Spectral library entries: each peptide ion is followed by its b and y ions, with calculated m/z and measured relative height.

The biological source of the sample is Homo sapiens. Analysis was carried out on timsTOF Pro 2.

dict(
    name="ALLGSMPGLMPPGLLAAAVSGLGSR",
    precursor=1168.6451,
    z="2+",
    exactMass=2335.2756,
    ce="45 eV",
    mass=[442.266,573.307,576.310,746.416,840.465,888.490,971.505,1365.785,1496.825,1609.909],
    y=[100,72,45,34,10,10,62,37,11,43],
    label=["b5","b6","y6","y8","b9","y10","b10","y15","y16","y17"]
)

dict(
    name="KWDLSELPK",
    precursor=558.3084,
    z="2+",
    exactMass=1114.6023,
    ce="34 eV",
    mass=[244.166,357.250,430.208,543.293,573.324,630.325,686.408,759.367,801.435,872.451,987.515],
    y=[39,61,59,100,39,71,95,40,47,22,84],
    label=["y2","y3","b3","b4","y5","b5","y6","b6","y7","b7","y8"]
)

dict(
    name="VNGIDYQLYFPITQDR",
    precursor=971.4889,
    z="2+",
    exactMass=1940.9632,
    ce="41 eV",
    mass=[271.140,290.146,384.224,418.204,499.251,519.252,662.314,729.389,790.373,876.457,903.457,1039.521,1066.520,1152.605,1213.589,1280.663,1443.727,1558.754],
    y=[35,5,20,34,45,22,17,100,25,44,24,48,18,23,37,15,18,25],
    label=["b3","y2","b4","y3","b5","y4","b6","y6","b7","y7","b8","y8","b9","y9","b10","y10","y11","y12"]
)

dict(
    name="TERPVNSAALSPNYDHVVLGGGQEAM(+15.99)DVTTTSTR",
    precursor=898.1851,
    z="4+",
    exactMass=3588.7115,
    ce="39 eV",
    mass=[428.220,463.738,464.246,520.280,549.758,563.796,565.294,666.342,706.820,765.410,784.395,880.437,926.453,975.987,1027.472,1032.529,1089.551,1098.510,1118.061,1126.585,1182.091,1184.048,1246.612,1276.090,1282.130,1413.162,1462.696],
    y=[47,82,31,55,68,73,41,52,7,35,27,29,70,60,46,46,42,17,41,26,49,43,62,44,81,100,9],
    label=["b8(2+)","b9(2+)","y4","b10(2+)","y10(2+)","b11(2+)","y5","y6","y13(2+)","y7","b7","y8","b17(2+)","b18(2+)","y9","b19(2+)","b21(2+)","y10","b22(2+)","b11","b23(2+)","y22(2+)","b24(2+)","y24(2+)","b25(2+)","b27(2+)","b28(2+)"]
)

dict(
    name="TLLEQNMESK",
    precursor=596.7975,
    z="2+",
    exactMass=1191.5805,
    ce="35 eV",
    mass=[328.223,363.187,494.228,608.271,736.329,865.372,978.456,1046.482,1091.540],
    y=[83,52,37,41,51,100,56,33,49],
    label=["b3","y3","y4","y5","y6","y7","y8","b9","y9"]
)